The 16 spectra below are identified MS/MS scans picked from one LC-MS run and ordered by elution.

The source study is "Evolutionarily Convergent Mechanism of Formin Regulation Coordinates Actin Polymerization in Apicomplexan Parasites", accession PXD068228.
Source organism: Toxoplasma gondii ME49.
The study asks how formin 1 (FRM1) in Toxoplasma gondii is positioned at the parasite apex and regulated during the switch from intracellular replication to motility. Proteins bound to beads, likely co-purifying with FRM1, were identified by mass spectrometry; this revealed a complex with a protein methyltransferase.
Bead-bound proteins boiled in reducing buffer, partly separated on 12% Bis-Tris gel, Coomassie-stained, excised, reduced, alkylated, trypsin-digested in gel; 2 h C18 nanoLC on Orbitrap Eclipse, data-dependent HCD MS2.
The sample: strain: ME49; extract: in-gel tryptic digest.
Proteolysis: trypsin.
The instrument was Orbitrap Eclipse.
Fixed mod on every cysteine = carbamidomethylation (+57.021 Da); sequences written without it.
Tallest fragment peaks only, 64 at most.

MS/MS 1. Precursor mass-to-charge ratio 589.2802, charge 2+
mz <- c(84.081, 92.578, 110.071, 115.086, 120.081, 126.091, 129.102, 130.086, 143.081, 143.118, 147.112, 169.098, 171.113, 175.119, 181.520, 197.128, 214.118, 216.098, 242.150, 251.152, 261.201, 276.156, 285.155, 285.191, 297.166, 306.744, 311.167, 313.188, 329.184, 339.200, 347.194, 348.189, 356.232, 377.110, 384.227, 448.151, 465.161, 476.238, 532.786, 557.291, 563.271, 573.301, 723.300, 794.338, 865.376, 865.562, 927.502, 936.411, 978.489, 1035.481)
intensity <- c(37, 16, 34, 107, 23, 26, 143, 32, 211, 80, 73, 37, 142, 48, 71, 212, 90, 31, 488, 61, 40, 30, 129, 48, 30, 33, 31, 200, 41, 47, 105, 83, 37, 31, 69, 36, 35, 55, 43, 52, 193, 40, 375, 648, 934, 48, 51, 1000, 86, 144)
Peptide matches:
#1 AAVAAACSEAEK, probability 0.99
Backbone bonds with an ion: 10 of 11 | Source protein: Uncharacterized protein (TGME49_226660, S8F0Z2) | Taxon: Toxoplasma gondii
Marked peaks:
  147.112 y1
  276.156 y2
  347.194 y3
  476.238 y4
  563.271 y5
  723.300 y6
  794.338 y7
  865.376 y8
  936.411 y9
  1035.481 y10
  143.081 b2
  242.150 b3
  313.188 b4
  384.227 b5
  129.102 y1-H2O
  130.086 y1-NH3
  329.184 y3-H2O
  115.086 a2
  285.191 a4
  356.232 a5
  143.118 int(AV-CO)
  171.113 int(AV)
  214.118 int(AAA)
  448.151 int(ACSE)
  84.081 immonium K-NH3

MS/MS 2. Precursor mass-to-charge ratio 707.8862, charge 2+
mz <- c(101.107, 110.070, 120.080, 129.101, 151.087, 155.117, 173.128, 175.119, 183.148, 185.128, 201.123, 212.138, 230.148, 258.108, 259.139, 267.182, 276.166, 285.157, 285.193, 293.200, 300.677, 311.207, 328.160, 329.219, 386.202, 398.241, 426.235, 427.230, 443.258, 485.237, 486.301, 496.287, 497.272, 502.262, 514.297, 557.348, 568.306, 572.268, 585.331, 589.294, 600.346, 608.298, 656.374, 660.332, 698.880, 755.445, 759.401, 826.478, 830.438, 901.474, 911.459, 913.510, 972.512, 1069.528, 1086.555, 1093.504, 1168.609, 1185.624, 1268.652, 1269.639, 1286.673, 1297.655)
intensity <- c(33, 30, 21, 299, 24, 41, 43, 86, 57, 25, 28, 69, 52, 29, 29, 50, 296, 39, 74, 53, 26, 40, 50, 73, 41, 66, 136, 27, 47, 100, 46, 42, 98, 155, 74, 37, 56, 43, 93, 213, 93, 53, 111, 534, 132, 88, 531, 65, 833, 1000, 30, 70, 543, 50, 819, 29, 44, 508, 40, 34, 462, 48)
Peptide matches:
#1 KTVNAAAVASPETR, probability 0.99
Backbone bonds with an ion: 12 of 13 | Source protein: Calcium-dependent protein kinase 1 (CDPK2A, S8F5F3) | Taxon: Toxoplasma gondii
Marked peaks:
  175.119 y1
  276.166 y2
  502.262 y4
  589.294 y5
  660.332 y6
  759.401 y7
  830.438 y8
  901.474 y9
  972.512 y10
  1086.555 y11
  1185.624 y12
  1286.673 y13
  230.148 b2
  329.219 b3
  443.258 b4
  514.297 b5
  585.331 b6
  656.374 b7
  755.445 b8
  826.478 b9
  913.510 b10
  259.139 y2-NH3
  485.237 y4-NH3
  572.268 y5-NH3
  1069.528 y11-NH3
  1268.652 y13-H2O
  1269.639 y13-NH3
  212.138 b2-H2O
  311.207 b3-H2O
  426.235 b4-NH3
  496.287 b5-H2O
  497.272 b5-NH3
  568.306 b6-NH3
  101.107 a1
  486.301 a5
  698.880 precursor-H2O++
  173.128 int(TV-CO)
  201.123 int(TV)
  285.157 int(VNA)
  328.160 int(NAAA)
  386.202 int(TVNA)

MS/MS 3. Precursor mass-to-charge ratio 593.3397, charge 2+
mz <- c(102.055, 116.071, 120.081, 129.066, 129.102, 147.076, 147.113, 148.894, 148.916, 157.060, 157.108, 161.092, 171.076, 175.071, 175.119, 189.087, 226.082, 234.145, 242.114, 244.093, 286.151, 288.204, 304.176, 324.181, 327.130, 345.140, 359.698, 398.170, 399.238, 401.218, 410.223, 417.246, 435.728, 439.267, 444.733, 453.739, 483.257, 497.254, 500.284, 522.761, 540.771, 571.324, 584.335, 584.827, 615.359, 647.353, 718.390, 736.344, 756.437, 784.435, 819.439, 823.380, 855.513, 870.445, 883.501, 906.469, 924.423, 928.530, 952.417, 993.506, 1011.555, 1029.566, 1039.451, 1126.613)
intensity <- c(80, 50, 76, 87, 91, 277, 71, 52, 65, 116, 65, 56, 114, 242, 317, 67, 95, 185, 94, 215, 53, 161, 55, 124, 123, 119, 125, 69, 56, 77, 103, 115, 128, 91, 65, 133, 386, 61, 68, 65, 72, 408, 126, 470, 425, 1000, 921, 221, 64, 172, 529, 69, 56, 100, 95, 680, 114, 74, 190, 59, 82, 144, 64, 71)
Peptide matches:
#1 RTVVDGGVVQR, probability 0.99
Backbone bonds with an ion: 6 of 10 | Source protein: SAG-related sequence SRS44 (SRS44, S8EZL1) | Taxon: Toxoplasma gondii
Marked peaks:
  175.119 y1
  615.359 y6
  928.530 y9
  1029.566 y10
  571.324 b5
  784.435 b8
  883.501 b9
  1011.555 b10
  157.108 y1-H2O
  286.151 y2-NH3
  439.267 b4-NH3
  756.437 a8
  584.335 precursor-H2O++
  584.827 precursor-NH3++

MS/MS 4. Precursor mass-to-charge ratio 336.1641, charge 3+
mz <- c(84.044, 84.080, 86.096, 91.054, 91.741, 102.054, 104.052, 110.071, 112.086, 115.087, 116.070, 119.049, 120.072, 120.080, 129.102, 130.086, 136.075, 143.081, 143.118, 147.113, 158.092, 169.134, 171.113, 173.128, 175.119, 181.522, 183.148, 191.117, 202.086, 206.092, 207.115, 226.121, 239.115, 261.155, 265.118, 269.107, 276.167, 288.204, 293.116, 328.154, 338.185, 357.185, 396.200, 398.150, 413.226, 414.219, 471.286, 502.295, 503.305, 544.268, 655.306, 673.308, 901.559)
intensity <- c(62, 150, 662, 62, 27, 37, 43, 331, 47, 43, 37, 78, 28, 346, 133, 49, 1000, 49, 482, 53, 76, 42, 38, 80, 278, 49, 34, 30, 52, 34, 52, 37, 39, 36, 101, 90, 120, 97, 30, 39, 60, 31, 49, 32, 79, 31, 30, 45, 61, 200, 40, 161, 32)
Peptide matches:
#1 GLYEMHTR, probability 0.99
Backbone bonds with an ion: 6 of 7 | Source protein: leucine--tRNA ligase (TGME49_292080, S8GI40) | Taxon: Toxoplasma gondii
Marked peaks:
  175.119 y1
  276.167 y2
  413.226 y3
  207.115 y3++
  544.268 y4
  673.308 y5
  171.113 b2
  158.092 y1-NH3
  396.200 y3-NH3
  328.154 y5-H2O++
  143.118 a2
  239.115 int(HT)
  265.118 int(YE-CO)
  269.107 int(MH)
  293.116 int(YE)
  398.150 int(EMH)
  84.044 immonium E-H2O
  86.096 immonium L/I
  102.054 immonium E
  104.052 immonium M
  110.071 immonium H
  112.086 immonium R-NH3
  136.075 immonium Y

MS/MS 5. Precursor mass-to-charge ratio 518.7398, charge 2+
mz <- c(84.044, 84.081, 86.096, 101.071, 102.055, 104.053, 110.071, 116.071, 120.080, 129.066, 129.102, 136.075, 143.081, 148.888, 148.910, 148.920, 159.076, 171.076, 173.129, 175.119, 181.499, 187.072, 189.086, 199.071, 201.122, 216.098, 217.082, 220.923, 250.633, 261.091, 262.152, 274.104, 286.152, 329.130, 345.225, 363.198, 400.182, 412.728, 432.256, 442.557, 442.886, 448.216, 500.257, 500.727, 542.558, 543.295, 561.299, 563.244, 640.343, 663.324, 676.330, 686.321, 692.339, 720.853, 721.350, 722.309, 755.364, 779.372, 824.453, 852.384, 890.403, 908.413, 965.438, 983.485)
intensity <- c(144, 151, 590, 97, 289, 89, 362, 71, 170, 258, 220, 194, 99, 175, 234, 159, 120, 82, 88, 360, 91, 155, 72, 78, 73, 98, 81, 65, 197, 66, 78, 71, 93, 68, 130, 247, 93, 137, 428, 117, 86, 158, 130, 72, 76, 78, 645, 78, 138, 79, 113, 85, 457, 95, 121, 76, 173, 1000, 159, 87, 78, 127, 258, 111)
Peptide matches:
#1 AGESMESGLR, probability 0.99
Backbone bonds with an ion: 8 of 9 | Source protein: Uracil phosphoribosyltransferase (uprt, Q26998) | Taxon: Toxoplasma gondii
Marked peaks:
  175.119 y1
  345.225 y3
  432.256 y4
  561.299 y5
  692.339 y6
  779.372 y7
  908.413 y8
  965.438 y9
  129.066 b2
  890.403 y8-H2O
  101.071 a2
  159.076 int(GE-CO)
  187.072 int(GE)
  189.086 int(ES-CO)
  199.071 int(ES-H2O)
  217.082 int(ES)
  261.091 int(ME)
  274.104 int(GES)
  84.044 immonium E-H2O
  86.096 immonium L/I
  102.055 immonium E
  104.053 immonium M

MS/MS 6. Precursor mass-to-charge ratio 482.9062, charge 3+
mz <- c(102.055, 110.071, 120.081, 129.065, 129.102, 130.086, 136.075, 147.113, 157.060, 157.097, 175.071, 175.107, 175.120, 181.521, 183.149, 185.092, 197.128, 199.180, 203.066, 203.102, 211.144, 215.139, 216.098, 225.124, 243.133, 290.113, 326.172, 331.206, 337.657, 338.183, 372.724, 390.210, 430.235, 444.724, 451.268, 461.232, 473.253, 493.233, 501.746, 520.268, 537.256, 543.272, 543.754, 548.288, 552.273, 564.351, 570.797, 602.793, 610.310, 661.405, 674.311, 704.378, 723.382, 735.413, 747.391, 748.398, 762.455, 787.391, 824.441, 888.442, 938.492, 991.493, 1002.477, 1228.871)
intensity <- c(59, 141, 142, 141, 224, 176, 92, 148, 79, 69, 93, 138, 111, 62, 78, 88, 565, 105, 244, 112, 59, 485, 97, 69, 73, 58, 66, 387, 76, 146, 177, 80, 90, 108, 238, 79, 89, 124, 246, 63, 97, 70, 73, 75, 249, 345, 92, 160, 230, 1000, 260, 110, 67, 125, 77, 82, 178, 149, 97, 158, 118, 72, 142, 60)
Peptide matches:
#1 EITTNTLHM[Oxidation]GWK, probability 0.99
Backbone bonds with an ion: 9 of 11 | Source protein: Alveolin domain containing intermediate filament IMC7 (IMC7, S8GJM7) | Taxon: Toxoplasma gondii
Marked peaks:
  147.113 y1
  390.210 y3
  537.256 y4
  674.311 y5
  337.657 y5++
  787.391 y6
  888.442 y7
  444.724 y7++
  1002.477 y8
  501.746 y8++
  552.273 y9++
  602.793 y10++
  243.133 b2
  129.102 y1-H2O
  130.086 y1-NH3
  473.253 y4-CH4SO
  610.310 y5-CH4SO
  824.441 y7-CH4SO
  938.492 y8-CH4SO
  493.233 y8-NH3++
  520.268 y9-CH4SO++
  543.272 y9-H2O++
  543.754 y9-NH3++
  570.797 y10-CH4SO++
  225.124 b2-H2O
  326.172 b3-H2O
  102.055 a1
  215.139 a2
  110.071 immonium H

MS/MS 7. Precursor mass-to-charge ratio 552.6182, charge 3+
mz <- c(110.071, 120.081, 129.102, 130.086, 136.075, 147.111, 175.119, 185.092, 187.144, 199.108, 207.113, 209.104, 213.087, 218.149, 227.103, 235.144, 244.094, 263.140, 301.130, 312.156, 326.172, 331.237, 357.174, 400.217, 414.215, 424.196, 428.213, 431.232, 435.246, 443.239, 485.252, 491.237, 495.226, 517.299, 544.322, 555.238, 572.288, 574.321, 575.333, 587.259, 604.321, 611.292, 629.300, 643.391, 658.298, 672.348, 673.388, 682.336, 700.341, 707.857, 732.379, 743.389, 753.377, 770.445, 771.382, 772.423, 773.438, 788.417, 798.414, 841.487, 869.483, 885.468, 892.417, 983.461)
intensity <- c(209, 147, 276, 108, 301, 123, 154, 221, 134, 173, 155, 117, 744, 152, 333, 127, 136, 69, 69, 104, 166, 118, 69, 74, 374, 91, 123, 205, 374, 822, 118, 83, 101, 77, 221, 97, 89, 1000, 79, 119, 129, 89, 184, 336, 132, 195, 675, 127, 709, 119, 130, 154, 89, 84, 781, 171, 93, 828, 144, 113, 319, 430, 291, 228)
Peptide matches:
#1 LYHASGAAPDVGGELAK, probability 0.99
Backbone bonds with an ion: 13 of 16 | Source protein: Non-specific serine/threonine protein kinase (TGME49_268370, S8F440) | Taxon: Toxoplasma gondii
Marked peaks:
  147.111 y1
  218.149 y2
  331.237 y3
  517.299 y5
  574.321 y6
  673.388 y7
  788.417 y8
  885.468 y9
  443.239 y9++
  414.215 b3
  485.252 b4
  572.288 b5
  629.300 b6
  700.341 b7
  771.382 b8
  983.461 b10
  129.102 y1-H2O
  130.086 y1-NH3
  611.292 b6-H2O
  682.336 b7-H2O
  753.377 b8-H2O
  672.348 a7
  743.389 a8
  185.092 int(PD-CO)
  209.104 int(HA)
  213.087 int(PD)
  244.094 int(GGE)
  301.130 int(YH)
  312.156 int(PDV)
  110.071 immonium H
  136.075 immonium Y

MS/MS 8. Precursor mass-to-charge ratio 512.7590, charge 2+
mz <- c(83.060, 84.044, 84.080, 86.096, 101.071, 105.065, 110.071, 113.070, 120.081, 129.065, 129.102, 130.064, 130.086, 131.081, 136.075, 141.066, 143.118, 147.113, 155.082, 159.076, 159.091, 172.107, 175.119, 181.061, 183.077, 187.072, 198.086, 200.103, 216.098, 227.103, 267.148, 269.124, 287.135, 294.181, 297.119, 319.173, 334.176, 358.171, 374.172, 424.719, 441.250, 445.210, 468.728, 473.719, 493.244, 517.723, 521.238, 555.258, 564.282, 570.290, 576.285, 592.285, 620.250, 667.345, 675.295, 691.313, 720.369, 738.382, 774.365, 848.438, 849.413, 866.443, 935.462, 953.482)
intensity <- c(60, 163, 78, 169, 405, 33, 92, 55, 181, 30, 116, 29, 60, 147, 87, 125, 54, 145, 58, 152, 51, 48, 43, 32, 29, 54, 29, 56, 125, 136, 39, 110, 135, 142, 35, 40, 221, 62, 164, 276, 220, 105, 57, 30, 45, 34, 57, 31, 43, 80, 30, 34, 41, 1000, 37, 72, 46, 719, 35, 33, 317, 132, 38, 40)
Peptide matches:
#1 ASQAPEFFK, probability 0.99
Backbone bonds with an ion: 8 of 8 | Source protein: Phosphatidyl serine synthase (TGME49_261480, S8F7P5) | Taxon: Toxoplasma gondii
Marked peaks:
  147.113 y1
  294.181 y2
  441.250 y3
  570.290 y4
  667.345 y5
  334.176 y5++
  738.382 y6
  866.443 y7
  953.482 y8
  159.076 b2
  287.135 b3
  358.171 b4
  129.102 y1-H2O
  130.086 y1-NH3
  720.369 y6-H2O
  848.438 y7-H2O
  849.413 y7-NH3
  424.719 y7-H2O++
  935.462 y8-H2O
  468.728 y8-NH3++
  141.066 b2-H2O
  269.124 b3-H2O
  131.081 a2
  172.107 int(QA-CO)
  198.086 int(SQ-H2O)
  200.103 int(QA)
  216.098 int(SQ)
  227.103 int(PE)
  374.172 int(PEF)
  445.210 int(APEF)
  521.238 int(PEFF)
  84.044 immonium E-H2O
  84.080 immonium K-NH3
  101.071 immonium Q
  120.081 immonium F

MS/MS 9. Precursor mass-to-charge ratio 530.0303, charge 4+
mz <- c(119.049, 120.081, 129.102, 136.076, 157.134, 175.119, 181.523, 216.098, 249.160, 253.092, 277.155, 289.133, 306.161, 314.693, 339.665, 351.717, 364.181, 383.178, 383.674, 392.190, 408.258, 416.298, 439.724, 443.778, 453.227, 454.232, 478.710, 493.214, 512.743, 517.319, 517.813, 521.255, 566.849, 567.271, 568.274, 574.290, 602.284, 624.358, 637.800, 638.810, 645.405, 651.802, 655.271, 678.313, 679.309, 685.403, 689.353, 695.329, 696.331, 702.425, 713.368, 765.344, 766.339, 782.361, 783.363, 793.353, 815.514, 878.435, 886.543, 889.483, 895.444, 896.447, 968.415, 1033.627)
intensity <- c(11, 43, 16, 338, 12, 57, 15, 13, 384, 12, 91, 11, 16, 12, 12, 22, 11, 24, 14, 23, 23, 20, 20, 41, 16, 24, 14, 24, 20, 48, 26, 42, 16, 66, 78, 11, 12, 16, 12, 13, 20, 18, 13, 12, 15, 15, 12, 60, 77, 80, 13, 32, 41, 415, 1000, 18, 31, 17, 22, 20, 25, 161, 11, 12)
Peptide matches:
#1 ATDHTEKSDVFALGQTLKR, probability 0.99
Backbone bonds with an ion: 11 of 18 | Source protein: Serine/threonine-protein kinase WNG1 (ROP35, A0A7J6K7Y0) | Taxon: Toxoplasma gondii
Marked peaks:
  175.119 y1
  416.298 y3
  645.405 y5
  702.425 y6
  351.717 y6++
  815.514 y7
  408.258 y7++
  886.543 y8
  443.778 y8++
  1033.627 y9
  566.849 y10++
  624.358 y11++
  655.271 b6
  783.363 b7
  392.190 b7++
  493.214 b9++
  651.802 b12++
  314.693 y5-NH3++
  685.403 y6-NH3
  766.339 b7-NH3
  383.178 b7-H2O++
  383.674 b7-NH3++
  253.092 int(DH)
  120.081 immonium F
Probably mixed in: YLSQNFMR, 2+, precursor 529.76. Ions: b2 277.155, y2 306.161, y3 453.227, y4 567.271, y5 695.329, y6 782.361, y7 895.444

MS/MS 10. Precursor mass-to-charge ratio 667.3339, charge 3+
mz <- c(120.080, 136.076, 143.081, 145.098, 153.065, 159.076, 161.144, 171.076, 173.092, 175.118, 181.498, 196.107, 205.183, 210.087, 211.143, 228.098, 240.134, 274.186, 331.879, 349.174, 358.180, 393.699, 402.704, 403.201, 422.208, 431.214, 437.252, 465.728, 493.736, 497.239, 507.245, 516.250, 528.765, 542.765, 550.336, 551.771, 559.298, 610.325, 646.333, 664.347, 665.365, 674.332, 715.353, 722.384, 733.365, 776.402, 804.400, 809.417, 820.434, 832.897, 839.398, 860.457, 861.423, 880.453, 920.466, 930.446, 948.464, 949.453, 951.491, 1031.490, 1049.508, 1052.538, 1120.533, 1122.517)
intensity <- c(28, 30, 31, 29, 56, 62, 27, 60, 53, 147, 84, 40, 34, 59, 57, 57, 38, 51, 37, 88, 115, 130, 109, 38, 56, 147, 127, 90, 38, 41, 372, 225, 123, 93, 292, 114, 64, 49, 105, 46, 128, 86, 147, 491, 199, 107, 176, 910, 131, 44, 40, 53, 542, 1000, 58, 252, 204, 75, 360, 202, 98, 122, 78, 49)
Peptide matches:
#1 RPFSASSAGSTAASGDIYVR, probability 0.99
Backbone bonds with an ion: 15 of 19 | Source protein: Slc30a2 protein (TGME49_251630, S8EW32) | Taxon: Toxoplasma gondii
Marked peaks:
  175.118 y1
  274.186 y2
  437.252 y3
  550.336 y4
  665.365 y5
  722.384 y6
  809.417 y7
  880.453 y8
  951.491 y9
  1052.538 y10
  559.298 b5
  646.333 b6
  733.365 b7
  804.400 b8
  402.704 b8++
  861.423 b9
  431.214 b9++
  1049.508 b11
  1120.533 b12
  715.353 b7-H2O
  358.180 b7-H2O++
  393.699 b8-H2O++
  422.208 b9-H2O++
  930.446 b10-H2O
  465.728 b10-H2O++
  1031.490 b11-H2O
  516.250 b11-H2O++
  551.771 b12-H2O++
  776.402 a8
  143.081 int(AA)
  145.098 int(TA-CO)
  159.076 int(SA)
  173.092 int(TA)
  403.201 int(PFSA)
  120.080 immonium F
  136.076 immonium Y

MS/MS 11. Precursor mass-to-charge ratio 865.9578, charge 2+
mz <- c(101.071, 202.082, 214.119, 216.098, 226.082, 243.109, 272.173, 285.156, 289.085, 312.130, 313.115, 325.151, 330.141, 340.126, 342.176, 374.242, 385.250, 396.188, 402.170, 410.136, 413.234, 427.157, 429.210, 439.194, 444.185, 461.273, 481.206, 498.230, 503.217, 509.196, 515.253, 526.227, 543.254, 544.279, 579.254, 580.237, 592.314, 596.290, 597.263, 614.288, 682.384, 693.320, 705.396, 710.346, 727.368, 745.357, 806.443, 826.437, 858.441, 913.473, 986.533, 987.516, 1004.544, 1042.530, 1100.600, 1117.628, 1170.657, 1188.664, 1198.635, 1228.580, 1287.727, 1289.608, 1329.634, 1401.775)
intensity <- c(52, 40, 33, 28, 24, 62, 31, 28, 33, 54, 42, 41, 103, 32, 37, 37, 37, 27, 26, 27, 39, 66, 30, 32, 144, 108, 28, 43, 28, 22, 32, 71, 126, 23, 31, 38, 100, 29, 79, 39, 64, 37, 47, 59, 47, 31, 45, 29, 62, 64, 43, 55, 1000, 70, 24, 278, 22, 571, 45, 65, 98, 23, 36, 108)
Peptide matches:
#1 NSQNVALPTTLMSNLK, probability 0.99
Backbone bonds with an ion: 11 of 15 | Source protein: Calcium-dependent protein kinase 1 (CDPK2A, S8F5F3) | Taxon: Toxoplasma gondii
Marked peaks:
  374.242 y3
  461.273 y4
  592.314 y5
  705.396 y6
  806.443 y7
  1004.544 y9
  1117.628 y10
  1188.664 y11
  1287.727 y12
  1401.775 y13
  202.082 b2
  330.141 b3
  444.185 b4
  543.254 b5
  614.288 b6
  727.368 b7
  986.533 y9-H2O
  987.516 y9-NH3
  1100.600 y10-NH3
  1170.657 y11-H2O
  312.130 b3-H2O
  313.115 b3-NH3
  427.157 b4-NH3
  526.227 b5-NH3
  597.263 b6-NH3
  710.346 b7-NH3
  214.119 int(NV)
  216.098 int(SQ)
  243.109 int(QN)
  285.156 int(NVA)
  342.176 int(QNV)
  429.210 int(SQNV)
  544.279 int(PTTLM)
  101.071 immonium Q

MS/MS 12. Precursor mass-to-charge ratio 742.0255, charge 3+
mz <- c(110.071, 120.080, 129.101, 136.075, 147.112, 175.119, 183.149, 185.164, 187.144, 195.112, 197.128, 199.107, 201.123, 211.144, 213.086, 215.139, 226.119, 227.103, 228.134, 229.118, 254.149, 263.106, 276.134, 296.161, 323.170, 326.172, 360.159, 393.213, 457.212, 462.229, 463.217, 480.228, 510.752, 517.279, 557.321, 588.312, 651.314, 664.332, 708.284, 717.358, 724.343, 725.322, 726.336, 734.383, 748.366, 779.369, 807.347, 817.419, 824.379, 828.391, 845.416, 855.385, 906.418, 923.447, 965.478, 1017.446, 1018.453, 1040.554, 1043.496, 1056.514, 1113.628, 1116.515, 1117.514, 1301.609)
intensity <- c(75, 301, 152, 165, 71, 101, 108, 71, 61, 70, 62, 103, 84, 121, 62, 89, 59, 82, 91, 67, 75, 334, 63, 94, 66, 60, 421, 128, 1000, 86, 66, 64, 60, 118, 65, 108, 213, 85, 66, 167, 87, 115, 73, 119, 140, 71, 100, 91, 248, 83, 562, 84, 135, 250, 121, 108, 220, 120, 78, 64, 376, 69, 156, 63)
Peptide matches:
#1 FGFQMNVVPPPPQAEQPPPM[Oxidation], probability 0.90
Backbone bonds with an ion: 6 of 19 | Source protein: Eukaryotic porin, putative (TGME49_218280, A0A125YIH2) | Taxon: Toxoplasma gondii
Marked peaks:
  263.106 y2
  360.159 y3
  457.212 y4
  1301.609 y12
  480.228 b4
  824.379 b7
  923.447 b8
  199.107 y2-CH4SO
  296.161 y3-CH4SO
  393.213 y4-CH4SO
  708.284 b6-NH3
  807.347 b7-NH3
  906.418 b8-NH3
  323.170 int(PPQ)
  517.279 int(PPPPQ)
  588.312 int(PPPPQA)
  651.314 int(PPQAEQ)
  120.080 immonium F

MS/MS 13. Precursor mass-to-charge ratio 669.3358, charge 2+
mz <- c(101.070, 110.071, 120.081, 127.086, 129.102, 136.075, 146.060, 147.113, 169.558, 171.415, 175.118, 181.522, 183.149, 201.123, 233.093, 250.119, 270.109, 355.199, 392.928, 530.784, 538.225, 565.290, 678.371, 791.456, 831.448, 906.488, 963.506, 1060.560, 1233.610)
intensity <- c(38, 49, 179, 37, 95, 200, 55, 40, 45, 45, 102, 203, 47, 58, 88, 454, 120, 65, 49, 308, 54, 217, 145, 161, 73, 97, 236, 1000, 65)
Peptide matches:
#1 NYPGDLLGFWR, probability 0.99
Backbone bonds with an ion: 7 of 10 | Source protein: Transcription factor/nuclear export subunit 2 (TGME49_270930, S8F4P7) | Taxon: Toxoplasma gondii
Marked peaks:
  175.118 y1
  565.290 y4
  678.371 y5
  791.456 y6
  906.488 y7
  963.506 y8
  1060.560 y9
  530.784 y9++
  250.119 a2
  270.109 int(PGD)
  120.081 immonium F
  136.075 immonium Y

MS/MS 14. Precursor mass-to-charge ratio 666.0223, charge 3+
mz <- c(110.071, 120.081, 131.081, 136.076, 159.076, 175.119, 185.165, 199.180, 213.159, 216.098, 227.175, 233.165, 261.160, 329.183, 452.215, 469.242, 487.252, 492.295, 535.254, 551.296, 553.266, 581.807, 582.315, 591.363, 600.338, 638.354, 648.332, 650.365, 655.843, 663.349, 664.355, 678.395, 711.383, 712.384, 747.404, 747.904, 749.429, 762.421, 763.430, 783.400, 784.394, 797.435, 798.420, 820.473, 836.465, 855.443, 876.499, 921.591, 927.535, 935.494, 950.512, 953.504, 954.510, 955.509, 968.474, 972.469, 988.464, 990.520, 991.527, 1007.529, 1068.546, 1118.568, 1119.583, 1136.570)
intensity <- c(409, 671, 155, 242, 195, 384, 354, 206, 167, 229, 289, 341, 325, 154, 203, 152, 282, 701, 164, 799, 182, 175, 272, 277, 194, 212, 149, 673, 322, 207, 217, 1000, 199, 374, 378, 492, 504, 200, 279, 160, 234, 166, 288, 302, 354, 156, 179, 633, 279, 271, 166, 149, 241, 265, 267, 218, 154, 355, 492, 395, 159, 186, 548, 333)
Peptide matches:
#1 SASQLIFLEGNSASVGFLR, probability 0.99
Backbone bonds with an ion: 13 of 18 | Source protein: Uncharacterized protein (TGME49_287180, S8F8A7) | Taxon: Toxoplasma gondii
Marked peaks:
  175.119 y1
  492.295 y4
  591.363 y5
  678.395 y6
  749.429 y7
  836.465 y8
  950.512 y9
  1007.529 y10
  1136.570 y11
  159.076 b2
  487.252 b5
  600.338 b6
  747.404 b7
  1118.568 y11-H2O
  469.242 b5-H2O
  131.081 a2
  329.183 int(SQL)
  120.081 immonium F
Probably mixed in: LLVLTNCTFDGIVYNVR, 3+, precursor 666.36. Ions: b2 227.175, y4 551.296, y5 650.365, y7 820.473, y8 935.494

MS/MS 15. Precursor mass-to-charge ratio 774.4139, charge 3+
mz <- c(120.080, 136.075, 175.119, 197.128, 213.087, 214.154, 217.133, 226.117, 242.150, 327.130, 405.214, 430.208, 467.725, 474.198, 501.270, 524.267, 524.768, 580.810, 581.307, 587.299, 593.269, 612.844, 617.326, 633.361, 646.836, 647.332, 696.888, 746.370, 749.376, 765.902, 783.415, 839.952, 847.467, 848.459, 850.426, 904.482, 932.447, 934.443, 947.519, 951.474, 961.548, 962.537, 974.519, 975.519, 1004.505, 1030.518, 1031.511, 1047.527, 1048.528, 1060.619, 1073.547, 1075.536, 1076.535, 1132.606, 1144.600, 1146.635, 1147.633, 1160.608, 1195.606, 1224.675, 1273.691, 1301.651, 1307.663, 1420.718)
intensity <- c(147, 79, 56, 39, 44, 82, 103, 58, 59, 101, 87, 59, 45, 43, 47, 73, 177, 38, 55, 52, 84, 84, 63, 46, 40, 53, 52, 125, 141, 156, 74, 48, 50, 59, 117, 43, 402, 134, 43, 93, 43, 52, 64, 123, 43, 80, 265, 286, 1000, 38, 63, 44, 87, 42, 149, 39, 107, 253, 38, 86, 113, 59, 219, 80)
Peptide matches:
#1 TEHPQPPFLLLPTTGCLMIR, probability 0.90
Backbone bonds with an ion: 9 of 19 | Source protein: C2H2-type domain-containing protein (TGME49_293630, A0A125YPX6) | Taxon: Toxoplasma gondii
Marked peaks:
  175.119 y1
  749.376 y6
  850.426 y7
  951.474 y8
  1048.528 y9
  524.768 y9++
  581.307 y10++
  593.269 b5
  934.443 b8
  467.725 b8++
  1047.527 b9
  524.267 b9++
  1160.608 b10
  580.810 b10++
  1273.691 b11
  1031.511 y9-NH3
  213.087 b2-H2O
  226.117 int(PQ)
  120.080 immonium F
Probably mixed in: QLYLVWEALEER, 2+, precursor 774.91. Ions: b2 242.150, b3 405.214, y5 617.326, y6 746.370, y7 932.447, y9 1144.600, y10 1307.663

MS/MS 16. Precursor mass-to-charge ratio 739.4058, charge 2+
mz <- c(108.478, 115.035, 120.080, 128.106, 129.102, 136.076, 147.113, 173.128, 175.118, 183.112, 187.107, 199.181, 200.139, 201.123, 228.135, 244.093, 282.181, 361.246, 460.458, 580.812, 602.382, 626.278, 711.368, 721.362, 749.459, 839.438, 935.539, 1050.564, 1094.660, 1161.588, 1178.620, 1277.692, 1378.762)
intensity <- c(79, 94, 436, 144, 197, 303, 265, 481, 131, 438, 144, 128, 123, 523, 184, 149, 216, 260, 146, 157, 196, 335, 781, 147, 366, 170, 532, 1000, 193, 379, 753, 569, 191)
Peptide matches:
#1 VTVQDWFQLTLK, probability 0.99
Backbone bonds with an ion: 8 of 11 | Source protein: Aminopeptidase n, putative (TGME49_224460, S8EU57) | Taxon: Toxoplasma gondii
Marked peaks:
  147.113 y1
  361.246 y3
  602.382 y5
  749.459 y6
  935.539 y7
  1050.564 y8
  1178.620 y9
  1277.692 y10
  201.123 b2
  129.102 y1-H2O
  1161.588 y9-NH3
  580.812 y9-H2O++
  183.112 b2-H2O
  282.181 b3-H2O
  173.128 a2
  200.139 int(VQ-CO)
  228.135 int(VQ)
  244.093 int(QD)
  120.080 immonium F